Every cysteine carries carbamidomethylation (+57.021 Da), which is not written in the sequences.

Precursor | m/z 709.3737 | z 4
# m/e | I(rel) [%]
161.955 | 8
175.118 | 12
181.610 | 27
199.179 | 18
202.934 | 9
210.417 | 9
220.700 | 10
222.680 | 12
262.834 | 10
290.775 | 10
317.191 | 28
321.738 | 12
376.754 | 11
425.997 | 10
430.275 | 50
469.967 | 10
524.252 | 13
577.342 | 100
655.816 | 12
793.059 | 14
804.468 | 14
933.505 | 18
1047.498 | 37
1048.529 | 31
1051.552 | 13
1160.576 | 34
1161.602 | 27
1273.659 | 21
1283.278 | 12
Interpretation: LKDM[Dioxidation]ALEDVLIITGELDENLFLAAR - 35%
Peak identities: 175.118 = y_1, 317.191 = y_3, 430.275 = y_4, 577.342 = y_5, 804.468 = y_7, 933.505 = y_8, 1048.529 = y_9, 1047.498 = b_9, 524.252 = b_9++, 1160.576 = b_10, 1273.659 = b_11

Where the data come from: Digestion: trypsin. Mass spectrometer: Orbitrap Fusion Lumos. Fragmentation method: HCD.